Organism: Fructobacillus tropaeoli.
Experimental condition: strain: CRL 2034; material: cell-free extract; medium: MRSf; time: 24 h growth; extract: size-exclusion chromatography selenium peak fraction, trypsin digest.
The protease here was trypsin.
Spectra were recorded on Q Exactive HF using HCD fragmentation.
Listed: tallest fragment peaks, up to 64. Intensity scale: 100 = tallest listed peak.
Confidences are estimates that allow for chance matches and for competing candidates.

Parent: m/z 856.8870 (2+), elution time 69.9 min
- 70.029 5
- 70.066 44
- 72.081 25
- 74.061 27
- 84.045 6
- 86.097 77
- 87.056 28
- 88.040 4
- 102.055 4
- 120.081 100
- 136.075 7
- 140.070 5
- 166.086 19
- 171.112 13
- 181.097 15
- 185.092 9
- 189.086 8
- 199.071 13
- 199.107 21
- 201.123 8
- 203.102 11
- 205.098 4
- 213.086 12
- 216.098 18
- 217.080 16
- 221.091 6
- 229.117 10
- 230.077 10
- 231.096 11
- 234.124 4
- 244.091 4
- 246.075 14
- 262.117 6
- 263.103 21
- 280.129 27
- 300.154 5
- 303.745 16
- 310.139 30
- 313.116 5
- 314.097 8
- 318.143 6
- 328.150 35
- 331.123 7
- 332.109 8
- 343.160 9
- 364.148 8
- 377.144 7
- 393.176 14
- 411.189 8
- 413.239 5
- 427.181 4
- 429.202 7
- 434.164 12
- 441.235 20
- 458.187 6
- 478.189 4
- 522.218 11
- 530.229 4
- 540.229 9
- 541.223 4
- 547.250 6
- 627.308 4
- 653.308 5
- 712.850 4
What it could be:
- ETPTELGFNDIDTNF (90%)
Calculated monoisotopic mass: 1711.7577 Da | Error: +1.0 ppm | Bond coverage: 5 of 14 | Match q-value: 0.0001 | Taxon: Fructobacillus tropaeoli | Residues whose order the peaks leave open: E1-T2, E5-T13
Fragment ions: imm(P) = 70.07 | imm(T) = 74.06 | imm(E-H2O) = 84.05 | imm(L/I) = 86.10 | imm(N) = 87.06 | imm(D) = 88.04 | a1 = 102.06 | imm(F) = 120.08 | y1 = 166.09 | int(LG) = 171.11 | int(TP-H2O) = 181.10 | int(DT-CO) = 189.09 | int(DT-H2O) = 199.07 | int(TP) = 199.11 | int(DI-CO) = 201.12 | a2 = 203.10 | int(GF) = 205.10 | b2-H2O = 213.09 | int(TN) = 216.10 | int(DT) = 217.08 | int(DI) = 229.12 | int(ND) = 230.08 | b2 = 231.10 | y2-H2O = 262.12 | y2-NH3 = 263.10 | y2 = 280.13 | a3 = 300.15 | b3-H2O = 310.14 | int(DTN-H2O) = 313.12 | b3 = 328.15 | int(DTN) = 331.12 | int(NDI) = 343.16 | y3-NH3 = 364.15 | int(FND) = 377.14 | b4-H2O = 411.19 | b4 = 429.20 | int(GFND) = 434.16 | int(PTEL) = 441.24 | int(NDID) = 458.19 | y4-H2O = 478.19 | b5-H2O = 540.23 | b6-H2O = 653.31